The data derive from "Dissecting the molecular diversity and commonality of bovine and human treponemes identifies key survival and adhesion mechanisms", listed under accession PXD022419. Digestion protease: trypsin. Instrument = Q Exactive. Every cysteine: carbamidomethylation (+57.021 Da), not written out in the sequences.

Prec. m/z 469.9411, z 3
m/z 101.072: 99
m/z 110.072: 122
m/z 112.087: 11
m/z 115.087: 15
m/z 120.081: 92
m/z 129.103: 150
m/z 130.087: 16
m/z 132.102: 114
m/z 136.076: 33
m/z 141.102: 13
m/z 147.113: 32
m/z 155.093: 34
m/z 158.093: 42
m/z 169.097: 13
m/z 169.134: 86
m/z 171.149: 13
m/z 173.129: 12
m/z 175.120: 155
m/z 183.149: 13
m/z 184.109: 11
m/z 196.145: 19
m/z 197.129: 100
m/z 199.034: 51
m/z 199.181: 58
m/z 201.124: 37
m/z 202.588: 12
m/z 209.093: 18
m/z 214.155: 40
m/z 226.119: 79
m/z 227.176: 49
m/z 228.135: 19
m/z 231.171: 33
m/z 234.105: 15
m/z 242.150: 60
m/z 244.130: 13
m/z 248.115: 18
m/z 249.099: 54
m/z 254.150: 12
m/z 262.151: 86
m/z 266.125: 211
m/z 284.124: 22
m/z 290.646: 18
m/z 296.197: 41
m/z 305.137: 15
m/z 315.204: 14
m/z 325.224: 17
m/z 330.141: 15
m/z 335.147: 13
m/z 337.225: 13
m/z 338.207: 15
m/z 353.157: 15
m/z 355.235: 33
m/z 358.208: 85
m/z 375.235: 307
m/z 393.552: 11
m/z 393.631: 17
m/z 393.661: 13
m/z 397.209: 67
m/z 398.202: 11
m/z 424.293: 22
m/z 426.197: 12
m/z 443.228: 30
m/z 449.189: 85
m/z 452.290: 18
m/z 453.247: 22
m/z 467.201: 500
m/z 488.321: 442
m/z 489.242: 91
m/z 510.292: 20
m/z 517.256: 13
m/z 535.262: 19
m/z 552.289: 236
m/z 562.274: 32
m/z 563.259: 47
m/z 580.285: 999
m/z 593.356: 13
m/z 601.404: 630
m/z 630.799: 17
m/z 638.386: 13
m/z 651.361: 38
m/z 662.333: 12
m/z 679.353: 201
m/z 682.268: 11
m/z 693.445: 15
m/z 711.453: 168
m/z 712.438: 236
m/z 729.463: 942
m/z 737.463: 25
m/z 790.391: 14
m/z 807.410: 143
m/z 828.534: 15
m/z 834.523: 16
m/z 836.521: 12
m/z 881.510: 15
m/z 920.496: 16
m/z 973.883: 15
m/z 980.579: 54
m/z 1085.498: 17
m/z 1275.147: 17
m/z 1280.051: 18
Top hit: HQSNLVQLILSR [very strong]
Mods: none; Chemical formula: C61H106N20O18; Precursor error: +1.5 ppm; Cleavages seen: 10 of 11; Protein: Transcription termination/antitermination protein NusA (nusA, A0A0B7GWF1); Order not fixed by the main ion series: H1-Q2
Assignments: 101.072 [imm. Q], 110.072 [imm. H], 112.087 [imm. R-NH3], 158.093 [y1-NH3], 173.129 [internal LS-CO], 175.120 [y1], 199.181 [internal LI-CO], 201.124 [internal LS], 214.155 [internal QL-CO], 227.176 [internal LI], 228.135 [internal NL], 234.105 [b4++], 242.150 [internal QL], 248.115 [b2-H2O], 249.099 [b2-NH3], 262.151 [y2], 266.125 [b2], 290.646 [b5++], 330.141 [internal QSN], 335.147 [b3-H2O], 353.157 [b3], 355.235 [internal QLI], 358.208 [y3-NH3], 375.235 [y3], 443.228 [internal QSNL], 449.189 [b4-H2O], 467.201 [b4], 488.321 [y4], 552.289 [a5], 562.274 [b5-H2O], 563.259 [b5-NH3], 580.285 [b5], 601.404 [y5], 651.361 [a6], 662.333 [b6-NH3], 679.353 [b6], 711.453 [y6-H2O], 712.438 [y6-NH3], 729.463 [y6], 790.391 [b7-NH3], 807.410 [b7], 828.534 [y7], 920.496 [b8]